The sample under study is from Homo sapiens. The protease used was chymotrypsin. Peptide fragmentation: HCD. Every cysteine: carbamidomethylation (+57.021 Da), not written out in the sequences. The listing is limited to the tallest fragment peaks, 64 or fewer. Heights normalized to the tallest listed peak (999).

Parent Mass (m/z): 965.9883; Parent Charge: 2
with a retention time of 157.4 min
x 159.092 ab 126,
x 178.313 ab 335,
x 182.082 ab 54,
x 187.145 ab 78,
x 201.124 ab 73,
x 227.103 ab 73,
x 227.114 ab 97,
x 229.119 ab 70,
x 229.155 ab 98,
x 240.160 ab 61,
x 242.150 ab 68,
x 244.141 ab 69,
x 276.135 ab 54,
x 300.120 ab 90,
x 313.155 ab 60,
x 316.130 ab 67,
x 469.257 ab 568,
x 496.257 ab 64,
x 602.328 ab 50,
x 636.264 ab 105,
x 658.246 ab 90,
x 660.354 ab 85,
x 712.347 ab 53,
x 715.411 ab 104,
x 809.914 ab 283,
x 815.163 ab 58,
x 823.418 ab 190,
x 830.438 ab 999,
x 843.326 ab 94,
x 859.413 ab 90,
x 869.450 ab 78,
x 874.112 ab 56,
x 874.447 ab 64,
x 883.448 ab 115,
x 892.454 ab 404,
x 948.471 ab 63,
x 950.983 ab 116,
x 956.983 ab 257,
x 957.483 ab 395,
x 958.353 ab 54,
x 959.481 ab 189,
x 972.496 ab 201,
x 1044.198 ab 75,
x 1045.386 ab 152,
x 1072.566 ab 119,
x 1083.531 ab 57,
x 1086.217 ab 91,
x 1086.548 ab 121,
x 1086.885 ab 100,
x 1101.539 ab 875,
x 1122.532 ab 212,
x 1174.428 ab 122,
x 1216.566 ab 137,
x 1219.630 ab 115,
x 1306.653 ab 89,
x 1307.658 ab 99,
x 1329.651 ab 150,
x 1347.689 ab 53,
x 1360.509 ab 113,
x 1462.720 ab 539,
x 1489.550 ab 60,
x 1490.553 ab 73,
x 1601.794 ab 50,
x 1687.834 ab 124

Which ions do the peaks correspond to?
[(313.155, "y2 +FF"), (469.257, "y3 +R"), (712.347, "y5 +QD"), (859.413, "y6 +F"), (972.496, "y7 +L"), (1101.539, "y8 +E"), (1216.566, "y9 +D"), (1329.651, "y10 +I"), (1687.834, "y14"), (244.141, "b2 +SR"), (602.328, "b6"), (715.411, "b7 +I"), (830.438, "b8 +D"), (959.481, "b9 +E"), (1072.566, "b10 +L"), (1219.630, "b11 +F"), (1347.689, "b12 +Q"), (1462.720, "b13 +D"), (809.914, "b14++ +R"), (883.448, "b15++ +F"), (1083.531, "y8-H2O"), (227.114, "b2-NH3"), (1601.794, "b14-NH3"), (874.447, "b15-H2O++"), (956.983, "p-H2O++"), (957.483, "p-NH3++"), (201.124, "internal SI"), (229.119, "internal ID"), (276.135, "internal FQ")]

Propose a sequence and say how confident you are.
SRASSIIDELFQDRFF
Reliability: 0.99
Lower-ranked matches: none

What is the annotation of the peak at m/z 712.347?
That's y5 at m/z 712.347, in other words the last 5 residues (QDRFF), charge 1+.